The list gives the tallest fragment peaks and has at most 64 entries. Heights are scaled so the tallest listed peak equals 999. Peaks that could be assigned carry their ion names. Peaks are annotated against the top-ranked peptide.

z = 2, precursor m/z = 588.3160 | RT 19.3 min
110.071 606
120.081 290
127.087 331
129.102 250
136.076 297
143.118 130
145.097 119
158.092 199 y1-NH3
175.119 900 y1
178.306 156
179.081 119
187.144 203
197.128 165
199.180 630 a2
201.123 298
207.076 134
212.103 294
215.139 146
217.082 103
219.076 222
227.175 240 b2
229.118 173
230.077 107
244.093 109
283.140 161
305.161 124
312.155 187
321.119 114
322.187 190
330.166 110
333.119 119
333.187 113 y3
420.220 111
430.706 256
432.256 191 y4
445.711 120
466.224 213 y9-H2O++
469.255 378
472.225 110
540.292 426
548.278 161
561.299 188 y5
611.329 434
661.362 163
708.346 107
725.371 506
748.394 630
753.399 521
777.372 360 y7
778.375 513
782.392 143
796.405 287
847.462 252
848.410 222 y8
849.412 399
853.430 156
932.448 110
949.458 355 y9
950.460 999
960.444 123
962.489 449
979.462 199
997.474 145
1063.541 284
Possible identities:
1. LLTASEEVASR, high
Formula: C49H86N14O19
Error: -1.6 ppm
Share of listed intensity explained: 21%
Bond coverage: 7 of 10
Order not shown by the fragments: S5-E6, A9-S10
Apparently also in the isolation window: LTDVSLQGSTR/2 at m/z 588.81, with 215.139 (b2), 330.166 (b3), 420.220 (y4), 548.278 (y5), 661.362 (y6), 748.394 (y7), 847.462 (y8), 962.489 (y9), 1063.541 (y10)

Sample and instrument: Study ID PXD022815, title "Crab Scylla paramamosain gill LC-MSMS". The specimen is from Scylla paramamosain. Enzymatic digestion was performed using trypsin. These are HCD spectra acquired on Orbitrap Fusion Lumos.